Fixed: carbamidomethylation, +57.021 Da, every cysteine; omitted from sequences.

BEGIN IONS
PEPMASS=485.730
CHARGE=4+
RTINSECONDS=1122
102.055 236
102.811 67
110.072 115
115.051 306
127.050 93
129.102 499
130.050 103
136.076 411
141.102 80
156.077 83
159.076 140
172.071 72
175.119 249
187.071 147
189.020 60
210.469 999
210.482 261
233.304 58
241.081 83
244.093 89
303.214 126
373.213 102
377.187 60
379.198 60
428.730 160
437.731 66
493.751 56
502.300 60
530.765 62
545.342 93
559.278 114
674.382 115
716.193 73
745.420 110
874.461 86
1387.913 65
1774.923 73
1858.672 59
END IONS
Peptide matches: {"SKYESGGGGGGEEAEEIKR": "firm, 99%"}
PTMs: none | Elemental formula: C79H126N24O33 | Matched intensity: 38% | Bond coverage: 9 of 18 | Neutral mass: 1938.891 Da
Annotated peaks: 136.08 is imm. Y; 175.12 is y1; 102.06 is imm. E; 428.73 is y7-H2O++; 303.21 is y2; 674.38 is y5; 559.28 is y10++; 745.42 is y6; 373.21 is y6++; 545.34 is y4; 244.09 is internal GGE; 874.46 is y7; 172.07 is internal GGG; 437.73 is y7++; 530.77 is y9++; 379.20 is b3

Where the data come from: The sample was obtained from Macrostomum lignano. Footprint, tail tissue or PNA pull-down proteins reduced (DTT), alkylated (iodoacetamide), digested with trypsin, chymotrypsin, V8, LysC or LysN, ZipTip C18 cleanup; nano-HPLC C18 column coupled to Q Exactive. Conditions of this sample: strain: DV1. Protease: trypsin. The measurements used Q Exactive as the mass spectrometer and HCD for fragmentation.